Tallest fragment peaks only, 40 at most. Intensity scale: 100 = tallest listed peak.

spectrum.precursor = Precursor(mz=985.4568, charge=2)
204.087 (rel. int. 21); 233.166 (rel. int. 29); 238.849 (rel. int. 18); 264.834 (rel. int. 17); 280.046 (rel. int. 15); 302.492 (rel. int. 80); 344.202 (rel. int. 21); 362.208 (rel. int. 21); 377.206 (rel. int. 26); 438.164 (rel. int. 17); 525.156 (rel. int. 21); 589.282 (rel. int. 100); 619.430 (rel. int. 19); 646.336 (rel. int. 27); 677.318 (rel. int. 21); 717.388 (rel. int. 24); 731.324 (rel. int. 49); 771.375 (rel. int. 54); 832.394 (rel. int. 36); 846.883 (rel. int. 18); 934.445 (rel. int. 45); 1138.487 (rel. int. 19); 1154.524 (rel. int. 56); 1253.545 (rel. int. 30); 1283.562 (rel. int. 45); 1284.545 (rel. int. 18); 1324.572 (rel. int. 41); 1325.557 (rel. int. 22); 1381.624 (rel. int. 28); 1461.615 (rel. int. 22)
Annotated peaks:
m/z 233.166: a2
m/z 344.202: b3-H2O
m/z 362.208: b3
m/z 377.206: y3
m/z 589.282: y5
m/z 646.336: b5
m/z 731.324: y12²⁺
m/z 832.394: b7
m/z 846.883: y14-NH3²⁺
m/z 1253.545: y10
m/z 1324.572: y11
m/z 1381.624: b11
m/z 1461.615: y12
Best match: LFTFHADIC[Cysteinyl]TLPDTEK (confidence 35%)
Neutral mass: 1968.899 Da

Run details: The sample analysed here came from Homo sapiens. Experimental condition: method: label-free LC-MS/MS, Q Exactive HF-X. Digestion was done with trypsin. Which fragmentation method? HCD.